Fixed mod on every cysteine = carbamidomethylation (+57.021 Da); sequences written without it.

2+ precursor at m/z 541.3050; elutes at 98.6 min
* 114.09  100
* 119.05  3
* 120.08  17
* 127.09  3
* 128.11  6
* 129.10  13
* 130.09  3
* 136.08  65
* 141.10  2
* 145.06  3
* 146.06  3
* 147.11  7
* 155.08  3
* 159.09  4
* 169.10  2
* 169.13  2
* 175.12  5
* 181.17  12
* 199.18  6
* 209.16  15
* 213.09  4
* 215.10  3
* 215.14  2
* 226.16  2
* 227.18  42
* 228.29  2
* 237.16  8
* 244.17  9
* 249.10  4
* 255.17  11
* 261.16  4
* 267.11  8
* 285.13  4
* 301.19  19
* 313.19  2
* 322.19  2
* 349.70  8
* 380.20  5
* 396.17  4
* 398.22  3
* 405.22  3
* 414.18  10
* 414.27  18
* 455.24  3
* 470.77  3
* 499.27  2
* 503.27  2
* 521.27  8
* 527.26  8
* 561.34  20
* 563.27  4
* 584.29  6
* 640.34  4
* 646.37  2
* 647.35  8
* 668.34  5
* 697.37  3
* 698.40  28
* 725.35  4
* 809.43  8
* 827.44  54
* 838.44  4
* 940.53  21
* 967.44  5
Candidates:
#1 (ac)-VLEHFLGPK - highly likely
Modifications: acetylation on the N-terminus
Matched intensity: 71%
Backbone bonds with an ion: 8 of 8
Stretches of unproven order: none
Labelled peaks: 114.09 -> a1; 120.08 -> F immonium; 127.09 -> int. GP-28; 129.10 -> y1-18; 130.09 -> y1-17; 147.11 -> y1; 155.08 -> int. GP; 226.16 -> y2-18; 227.18 -> a2; 237.16 -> b2-18; 244.17 -> y2; 249.10 -> int. EH-18; 255.17 -> b2; 267.11 -> int. EH; 285.13 -> int. HF; 301.19 -> y3; 349.70 -> y6(2+); 396.17 -> int. EHF-18; 398.22 -> int. HFL; 405.22 -> y7-18(2+); 414.18 -> int. EHF; 414.27 -> y4; 455.24 -> int. HFLG; 470.77 -> y8(2+); 521.27 -> b4; 527.26 -> int. LEHF; 561.34 -> y5; 640.34 -> a5; 668.34 -> b5; 698.40 -> y6; 809.43 -> y7-18; 827.44 -> y7; 838.44 -> b7; 940.53 -> y8

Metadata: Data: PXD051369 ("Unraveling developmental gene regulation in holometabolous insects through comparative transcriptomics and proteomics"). The analysed material came from Bombyx mori. Sample conditions: material: whole animal; time: egg, freshly laid (white); stage: egg. Enzymatic digestion was performed using trypsin. Which instrument and fragmentation? Orbitrap Exploris 480 and HCD.